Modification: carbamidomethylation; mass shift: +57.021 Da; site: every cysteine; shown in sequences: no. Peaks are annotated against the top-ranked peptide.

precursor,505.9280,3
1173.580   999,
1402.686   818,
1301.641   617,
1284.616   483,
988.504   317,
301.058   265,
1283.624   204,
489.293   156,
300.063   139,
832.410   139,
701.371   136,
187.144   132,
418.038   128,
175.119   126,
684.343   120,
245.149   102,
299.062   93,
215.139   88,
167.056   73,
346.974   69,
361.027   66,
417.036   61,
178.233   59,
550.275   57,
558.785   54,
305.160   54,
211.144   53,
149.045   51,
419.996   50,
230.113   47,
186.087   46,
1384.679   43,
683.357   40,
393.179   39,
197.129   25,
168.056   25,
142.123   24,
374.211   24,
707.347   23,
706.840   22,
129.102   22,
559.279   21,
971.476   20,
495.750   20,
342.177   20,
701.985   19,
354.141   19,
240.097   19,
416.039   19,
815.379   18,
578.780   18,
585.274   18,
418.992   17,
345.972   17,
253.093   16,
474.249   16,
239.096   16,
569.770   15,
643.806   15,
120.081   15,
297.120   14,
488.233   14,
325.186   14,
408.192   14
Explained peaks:
y1: 175.12
y4: 489.29
y4(2+): 245.15
y6: 701.37
y7: 832.41
y9: 988.50
y10(2+): 558.79
y11: 1173.58
y12: 1301.64
y13: 1402.69
b2: 215.14
y6-H2O: 683.36
y6-NH3: 684.34
y7-NH3: 815.38
y7-NH3(2+): 408.19
y9-NH3: 971.48
y10-NH3(2+): 550.28
y11-NH3(2+): 578.78
y12-H2O: 1283.62
y12-NH3: 1284.62
y13-H2O: 1384.68
b2-H2O: 197.13
b3-H2O: 325.19
a2: 187.14
internal QG: 186.09
internal TQ: 230.11
internal GQGV: 342.18
Ranking:
- ITQGQGVMPDGTRR (almost certain, 99%)
Error: -0.1 ppm; Intensity explained: 75%; Bond coverage: 9 of 13; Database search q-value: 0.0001; Source protein: S-(hydroxymethyl)glutathione dehydrogenase (LOC113497863, A0A7E5VYK9)

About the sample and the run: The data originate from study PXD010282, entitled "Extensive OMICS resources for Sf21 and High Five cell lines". Organisms in this study: Spodoptera frugiperda and Trichoplusia ni. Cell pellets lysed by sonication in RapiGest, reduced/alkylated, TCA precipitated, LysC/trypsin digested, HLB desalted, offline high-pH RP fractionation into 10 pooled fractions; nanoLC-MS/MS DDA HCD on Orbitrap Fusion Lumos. Sample details: strain: High Five; material: cells; extract: tryptic peptides, high pH reversed-phase prefractionated; method: MaxQuant Andromeda peak list, HCD FTMS. Cleavage enzyme: trypsin. Peaks come from MaxQuant's processed lists, in which most multiply charged fragments are given as 1+.